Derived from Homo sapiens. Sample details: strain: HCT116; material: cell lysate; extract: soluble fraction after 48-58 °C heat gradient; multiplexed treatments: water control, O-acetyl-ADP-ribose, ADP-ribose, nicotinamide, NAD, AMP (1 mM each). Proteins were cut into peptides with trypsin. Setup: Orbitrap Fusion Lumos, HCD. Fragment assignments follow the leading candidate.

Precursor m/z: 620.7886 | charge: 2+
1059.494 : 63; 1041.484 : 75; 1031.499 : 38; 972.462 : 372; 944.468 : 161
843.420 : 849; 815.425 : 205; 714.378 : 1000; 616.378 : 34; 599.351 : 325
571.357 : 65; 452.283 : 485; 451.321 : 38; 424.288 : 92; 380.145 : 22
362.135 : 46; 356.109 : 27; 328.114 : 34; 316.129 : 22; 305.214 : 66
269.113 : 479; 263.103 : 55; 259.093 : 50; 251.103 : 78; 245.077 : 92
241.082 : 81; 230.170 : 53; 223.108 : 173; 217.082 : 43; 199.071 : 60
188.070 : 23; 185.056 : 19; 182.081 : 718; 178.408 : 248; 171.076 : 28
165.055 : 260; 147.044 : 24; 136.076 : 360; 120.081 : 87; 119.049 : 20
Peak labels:
182.081	y1 +Y
269.113	y2 +S
452.283	b1 +[TMTpro]-F
599.351	b2 +F
714.378	b3 +D
843.420	b4 +E
972.462	b5 +E
1059.494	b6 +S
251.103	y2-H2O
380.145	y3-H2O
1041.484	b6-H2O
424.288	a1
571.357	a2
815.425	a4
944.468	a5
1031.499	a6
199.071	internal ES-H2O
217.082	internal ES
241.082	internal EE-H2O
245.077	internal DE
259.093	internal EE
263.103	internal FD
120.081	immonium F
136.076	immonium Y
305.214	tag ion
Peptide: [TMTpro]-FFDEESY
Conf.: high, 99%
PTMs: a TMTpro tag on the N-terminus | Formula: C52[13C]7H78N8[15N]2O19 | Theoretical neutral mass: 1239.5620 Da | Precursor error: +0.5 ppm | Share of listed intensity explained: 85% | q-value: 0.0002 | Protein match: Translocon-associated protein subunit delta (SSR4, P51571) | Protein positions: 106-112 | Observed mass: 1239.563 Da | Peptide ends: one end was not made by the enzyme | Residues whose order the peaks leave open: none